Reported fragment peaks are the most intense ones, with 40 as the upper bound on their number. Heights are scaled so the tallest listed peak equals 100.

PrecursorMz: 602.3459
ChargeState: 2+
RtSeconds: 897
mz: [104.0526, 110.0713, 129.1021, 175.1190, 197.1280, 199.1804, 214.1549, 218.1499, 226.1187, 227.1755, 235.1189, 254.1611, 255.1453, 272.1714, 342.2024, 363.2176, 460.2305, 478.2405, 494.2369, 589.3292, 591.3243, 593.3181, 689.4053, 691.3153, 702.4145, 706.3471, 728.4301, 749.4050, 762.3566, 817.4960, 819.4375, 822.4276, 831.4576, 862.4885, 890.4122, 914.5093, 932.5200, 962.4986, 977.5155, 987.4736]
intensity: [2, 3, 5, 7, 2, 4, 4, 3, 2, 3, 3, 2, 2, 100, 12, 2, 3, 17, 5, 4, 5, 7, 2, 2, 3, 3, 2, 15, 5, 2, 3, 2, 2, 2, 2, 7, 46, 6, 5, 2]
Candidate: ILDLPHKDPR (99%)
Mods: none
Calculated mass: 1202.6772 Da
Error: +0.1 ppm
Matched intensity: 75%
Bond coverage: 6 of 9
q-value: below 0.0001
Explained peaks:
y2+: 272.1714
b8+: 932.5200
int. PHKD: 478.2405
y6+: 749.4050
b3+: 342.2024
y1+: 175.1190
b8-H2O+: 914.5093
y8+: 977.5155
a2+: 199.1804
immonium H: 110.0713
b2+: 227.1755
int. PH: 235.1189
y2-NH3+: 255.1453
b7+: 817.4960
y7+: 862.4885
y2-H2O+: 254.1611
Apparently also in the isolation window: QIMELGAKDAK (2+, m/z 602.32): y2+ 218.1499, y6+ 589.3292, y7+ 702.4145, y8+ 831.4576, y9+ 962.4986

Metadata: Sample from Akkermansia muciniphila ATCC BAA-835. The sample: strain: MucT (ATCC BAA-835); material: cells; medium: basal medium; treatment: vehicle control; time: 21 h. The sample was digested using trypsin. Instrument: Orbitrap Exploris 480, HCD.